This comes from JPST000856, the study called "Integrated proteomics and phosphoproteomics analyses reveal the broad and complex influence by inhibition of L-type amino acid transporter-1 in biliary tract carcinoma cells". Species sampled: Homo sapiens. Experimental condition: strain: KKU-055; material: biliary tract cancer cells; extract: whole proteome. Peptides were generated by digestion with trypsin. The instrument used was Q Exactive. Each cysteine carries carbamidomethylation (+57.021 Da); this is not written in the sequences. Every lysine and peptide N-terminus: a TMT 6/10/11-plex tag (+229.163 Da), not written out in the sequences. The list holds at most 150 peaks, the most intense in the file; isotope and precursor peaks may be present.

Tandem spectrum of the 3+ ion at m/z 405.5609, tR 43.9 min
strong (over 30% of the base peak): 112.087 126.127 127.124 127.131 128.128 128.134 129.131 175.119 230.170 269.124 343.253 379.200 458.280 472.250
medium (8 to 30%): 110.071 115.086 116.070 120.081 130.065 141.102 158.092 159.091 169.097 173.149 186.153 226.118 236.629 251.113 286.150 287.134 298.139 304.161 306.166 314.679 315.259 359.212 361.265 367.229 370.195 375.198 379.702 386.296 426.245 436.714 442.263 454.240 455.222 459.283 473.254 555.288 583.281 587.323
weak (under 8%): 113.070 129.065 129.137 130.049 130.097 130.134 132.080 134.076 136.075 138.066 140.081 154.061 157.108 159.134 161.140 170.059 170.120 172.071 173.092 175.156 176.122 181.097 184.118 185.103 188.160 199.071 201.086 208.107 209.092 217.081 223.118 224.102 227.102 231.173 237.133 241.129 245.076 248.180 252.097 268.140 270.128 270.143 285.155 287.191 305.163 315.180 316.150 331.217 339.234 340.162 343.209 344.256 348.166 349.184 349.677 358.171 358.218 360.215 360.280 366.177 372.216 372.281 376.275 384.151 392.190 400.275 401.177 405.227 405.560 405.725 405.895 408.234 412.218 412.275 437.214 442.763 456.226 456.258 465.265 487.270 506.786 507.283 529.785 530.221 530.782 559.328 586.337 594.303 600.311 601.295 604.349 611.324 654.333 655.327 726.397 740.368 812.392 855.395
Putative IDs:
#1 LN(+0.98)ERPAER	confident
Theoretical neutral mass: 1213.6618 Da; Error: -0.8 ppm; Bond coverage: 7 of 7; Protein: RNA cytidine acetyltransferase (NAT10, Q9H0A0); Species: Homo sapiens; Observed mass: 1213.661 Da; Order not fixed by the main ion series: none
Fragment ions:
ion	m/z
y1 +R	175.119
y2 +E	304.161
y3 +A	375.198
y4 +P	472.250
y4 2+	236.629
y5 2+ +R	314.679
y6 2+ +E	379.200
y7 2+ +N(+0.98)	436.714
b1 +L	343.253
b2 +N(+0.98)	458.280
b3 +E	587.323
b4 2+ +R	372.216
b6 2+ +PA	456.258
y1-H2O	157.108
y1-NH3	158.092
y2-H2O	286.150
y2-NH3	287.134
y3-NH3	358.171
y4-H2O	454.240
y4-NH3	455.222
y5-NH3	611.324
y5-NH3 2+	306.166
y6-NH3	740.368
y6-H2O 2+	370.195
y7-NH3	855.395
b4-NH3	726.397
a1	315.259
a3	559.328
precursor 3+	405.560
int(PA-CO)	141.102
int(PA)	169.097
int(AE-CO)	173.092
int(AE)	201.086
int(N(+0.98)E-CO)	217.081
int(N(+0.98)E)	245.076
int(PAE)	298.139
int(N(+0.98)ER)	401.177
imm(R-NH3)	112.087
cleaved tag	230.170
reporter ion	126.127
reporter ion	127.124
reporter ion	127.131
reporter ion	128.128
reporter ion	128.134
reporter ion	129.131
reporter ion	129.137
reporter ion	130.134
y1 isotope	176.122
cleaved tag isotope	231.173
y4 2+ isotope	237.133
y2 isotope	305.163
y5 2+ isotope	315.180
b1 isotope	344.256
y6 2+ isotope	379.702
precursor 3+ isotope	405.895
y7 2+ isotope	437.214
y4-NH3 isotope	456.226
b2 isotope	459.283
y4 isotope	473.254